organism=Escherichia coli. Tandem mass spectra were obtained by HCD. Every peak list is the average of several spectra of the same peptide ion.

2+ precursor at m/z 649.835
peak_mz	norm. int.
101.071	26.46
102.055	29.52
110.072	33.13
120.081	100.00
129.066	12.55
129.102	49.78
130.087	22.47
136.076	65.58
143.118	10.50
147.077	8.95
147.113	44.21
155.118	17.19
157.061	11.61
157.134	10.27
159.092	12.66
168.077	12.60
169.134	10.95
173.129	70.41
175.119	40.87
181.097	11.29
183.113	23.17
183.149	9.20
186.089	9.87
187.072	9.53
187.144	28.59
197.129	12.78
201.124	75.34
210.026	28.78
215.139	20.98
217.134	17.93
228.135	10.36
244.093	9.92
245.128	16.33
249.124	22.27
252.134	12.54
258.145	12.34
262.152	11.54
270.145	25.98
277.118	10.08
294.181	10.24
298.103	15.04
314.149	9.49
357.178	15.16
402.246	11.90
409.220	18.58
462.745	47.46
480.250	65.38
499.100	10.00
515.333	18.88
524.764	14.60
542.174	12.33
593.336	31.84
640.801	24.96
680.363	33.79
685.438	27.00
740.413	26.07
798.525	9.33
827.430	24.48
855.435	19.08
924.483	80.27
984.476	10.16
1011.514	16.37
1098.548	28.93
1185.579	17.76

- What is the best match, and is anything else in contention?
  {"LSSSPFSIGFEK": "secure"}

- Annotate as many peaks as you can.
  {"Imm-F": 120.081, "y8": 924.483, "b2": 201.124, "a2": 173.129, "y4": 480.250, "y1-H2O": 129.102, "y8^2+": 462.745, "y1": 147.113, "y6": 680.363, "y5": 593.336, "Imm-E": 102.055, "y10": 1098.548, "b3-H2O": 270.145, "y7": 827.430, "b2-H2O": 183.113, "y1-NH3": 130.087, "int(FE-CO)": 249.124, "int(PF-CO)": 217.134, "y11": 1185.579, "y9": 1011.514, "int(PF)": 245.128, "b4-H2O": 357.178, "y2-H2O": 258.145, "int(FE)": 277.118}

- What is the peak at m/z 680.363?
  The peak at m/z 680.363 is assigned to y6, which represents the last 6 residues (SIGFEK), charge 1+.

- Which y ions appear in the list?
  y1, y4, y5, y6, y7, y8, y9, y10 and y11.